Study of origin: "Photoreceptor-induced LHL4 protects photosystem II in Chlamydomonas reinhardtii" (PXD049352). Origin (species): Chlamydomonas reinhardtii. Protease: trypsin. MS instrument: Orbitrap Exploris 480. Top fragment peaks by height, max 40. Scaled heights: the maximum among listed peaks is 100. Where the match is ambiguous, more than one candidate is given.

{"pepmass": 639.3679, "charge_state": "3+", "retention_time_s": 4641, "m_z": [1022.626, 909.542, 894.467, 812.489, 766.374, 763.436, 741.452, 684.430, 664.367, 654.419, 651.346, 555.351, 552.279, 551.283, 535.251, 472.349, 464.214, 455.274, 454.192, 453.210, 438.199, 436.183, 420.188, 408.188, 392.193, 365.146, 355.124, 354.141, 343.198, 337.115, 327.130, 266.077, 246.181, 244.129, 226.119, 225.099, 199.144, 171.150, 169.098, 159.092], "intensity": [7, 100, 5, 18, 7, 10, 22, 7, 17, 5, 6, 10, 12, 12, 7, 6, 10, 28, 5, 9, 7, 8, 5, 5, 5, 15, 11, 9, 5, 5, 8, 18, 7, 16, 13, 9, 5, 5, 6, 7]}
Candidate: ANGE[Dehydrated]VVVDKIPAGPDLIVK
Estimated confidence: likely, 65%
Peak identities: y9 at 909.542 | y9^2 at 455.274 | y7 at 741.452 | y8 at 812.489 | internal DK at 244.129 | internal PAG at 226.119 | internal PAGPDL at 551.283 | b6 at 552.279 | b5 at 453.210 | b3-H2O at 225.099 | b4 at 354.141 | b5-NH3 at 436.183 | y2 at 246.181 | b6-NH3 at 535.251 | internal PAGPD at 438.199 | b8 at 766.374 | y10 at 1022.626 | y6 at 684.430 | internal PA at 169.098 | y4 at 472.349 | b7 at 651.346 | b9 at 894.467 | internal VV-CO at 171.150 | internal VDK at 343.198 | internal VV at 199.144 | b4-NH3 at 337.115